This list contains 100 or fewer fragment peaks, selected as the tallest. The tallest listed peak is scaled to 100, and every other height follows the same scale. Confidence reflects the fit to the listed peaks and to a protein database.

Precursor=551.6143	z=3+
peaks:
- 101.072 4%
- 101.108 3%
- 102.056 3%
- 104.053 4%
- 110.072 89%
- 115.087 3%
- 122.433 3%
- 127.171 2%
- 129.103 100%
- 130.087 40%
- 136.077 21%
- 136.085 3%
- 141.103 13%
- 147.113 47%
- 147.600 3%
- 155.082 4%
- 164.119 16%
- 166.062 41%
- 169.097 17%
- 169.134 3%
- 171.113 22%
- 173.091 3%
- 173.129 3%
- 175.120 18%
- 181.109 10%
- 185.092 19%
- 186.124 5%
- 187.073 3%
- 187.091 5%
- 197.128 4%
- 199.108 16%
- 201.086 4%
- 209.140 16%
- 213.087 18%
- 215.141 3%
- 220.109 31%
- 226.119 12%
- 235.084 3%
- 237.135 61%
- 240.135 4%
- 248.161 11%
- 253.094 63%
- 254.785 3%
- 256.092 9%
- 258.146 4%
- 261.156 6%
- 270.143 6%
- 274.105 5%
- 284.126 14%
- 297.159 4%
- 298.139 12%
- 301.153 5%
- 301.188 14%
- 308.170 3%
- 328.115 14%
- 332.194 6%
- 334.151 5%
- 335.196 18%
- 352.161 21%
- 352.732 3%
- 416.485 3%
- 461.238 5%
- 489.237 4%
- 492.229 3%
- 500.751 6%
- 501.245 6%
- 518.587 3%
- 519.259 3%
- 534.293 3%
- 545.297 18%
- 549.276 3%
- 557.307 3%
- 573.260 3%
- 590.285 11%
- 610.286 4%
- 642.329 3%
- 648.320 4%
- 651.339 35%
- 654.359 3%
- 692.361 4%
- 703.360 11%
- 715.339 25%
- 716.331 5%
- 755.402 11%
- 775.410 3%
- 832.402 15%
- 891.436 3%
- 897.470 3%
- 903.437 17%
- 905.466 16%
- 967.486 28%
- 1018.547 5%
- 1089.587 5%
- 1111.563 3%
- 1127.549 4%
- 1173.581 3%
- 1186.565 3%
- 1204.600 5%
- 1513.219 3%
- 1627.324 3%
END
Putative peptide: VHDPDALTRPTDSTK 0.99
Modified residues: none
Elemental formula: C69H113N21O26
Calculated mass: 1651.8166 Da
Mass error: +2.7 ppm
Explained intensity: 45%
Bonds covered: 11 of 14
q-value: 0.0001
Protein match: UBX domain-containing protein 7 (NCU00771, Q7SFV8)
Position in protein: 426-440
Residues the ladder does not order: T8-R9, P10-D12
Explained peaks: K immonium (101.108); H immonium (110.072); y1-H2O (129.103); y1-NH3 (130.087); y1 (147.113); a2 (209.140); b2 (237.135); y2 (248.161); internal PDA (284.126); internal DPD (328.115); b3-H2O (334.151); y3 (335.196); b3 (352.161); y14^3 (518.587); y10^2 (545.297); y12-H2O^2 (642.329); y6 (648.320); y12^2 (651.339); internal PDALTR (654.359); y8 (905.466); y9 (1018.547); y10 (1089.587); y11 (1204.600)

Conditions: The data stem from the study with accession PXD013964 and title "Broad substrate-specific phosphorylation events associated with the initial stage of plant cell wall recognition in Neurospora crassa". Organism of origin: Neurospora crassa. Conditions of this sample: strain: FGSC 2489; genotype: wild type; medium: Vogel's salts, pre-grown on 2% sucrose; treatment: D-xylose; dose: 2 mM; time: 2 minute. The protein sample was treated with trypsin for digestion. Data acquired on Q Exactive.